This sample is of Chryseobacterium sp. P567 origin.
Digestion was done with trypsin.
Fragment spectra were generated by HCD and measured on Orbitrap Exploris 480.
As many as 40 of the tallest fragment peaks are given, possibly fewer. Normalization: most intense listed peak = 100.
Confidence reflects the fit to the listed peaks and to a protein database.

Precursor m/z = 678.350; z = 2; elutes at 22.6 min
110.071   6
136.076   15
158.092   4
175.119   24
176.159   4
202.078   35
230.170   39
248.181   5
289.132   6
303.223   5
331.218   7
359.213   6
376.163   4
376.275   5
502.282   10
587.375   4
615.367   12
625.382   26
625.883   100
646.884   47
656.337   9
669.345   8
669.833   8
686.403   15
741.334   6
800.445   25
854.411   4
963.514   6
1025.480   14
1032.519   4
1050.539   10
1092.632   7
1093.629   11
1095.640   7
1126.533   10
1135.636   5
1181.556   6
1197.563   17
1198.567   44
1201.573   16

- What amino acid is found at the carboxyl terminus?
  Arginine (R).

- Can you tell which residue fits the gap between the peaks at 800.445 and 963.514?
  The spacing comes out at 163.069. That corresponds to tyrosine (Y), residue mass 163.063.

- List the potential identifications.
    [TMT6plex]-TGNLANYSMR (prob. 99%)

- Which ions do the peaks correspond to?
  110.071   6 unknown
136.076   15 immonium Y
158.092   4 y1-NH3
175.119   24 y1
176.159   4 unknown
202.078   35 unknown
230.170   39 cleaved tag
248.181   5 unknown
289.132   6 y2-NH3
303.223   5 a1
331.218   7 b1
359.213   6 unknown
376.163   4 y3-NH3
376.275   5 unknown
502.282   10 b3
587.375   4 a4
615.367   12 b4
625.382   26 unknown
625.883   100 unknown
646.884   47 unknown
656.337   9 unknown
669.345   8 prec-H2O++
669.833   8 prec-NH3++
686.403   15 b5
741.334   6 y6
800.445   25 b6
854.411   4 y7
963.514   6 b7
1025.480   14 y9
1032.519   4 b8-H2O
1050.539   10 b8
1092.632   7 unknown
1093.629   11 unknown
1095.640   7 unknown
1126.533   10 unknown
1135.636   5 unknown
1181.556   6 unknown
1197.563   17 unknown
1198.567   44 unknown
1201.573   16 unknown

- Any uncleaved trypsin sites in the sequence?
  Zero missed sites.

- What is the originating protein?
  Thymidine kinase (tdk, A0AAD1DW02, Chryseobacterium indologenes), residues 153 to 162 (shared; other genes: 1).

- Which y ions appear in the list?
  y1, y6, y7 and y9.

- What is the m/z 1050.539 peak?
  Peak at m/z 1050.539, assigned b8: the first 8 residues (TGNLANYS), charge 1+.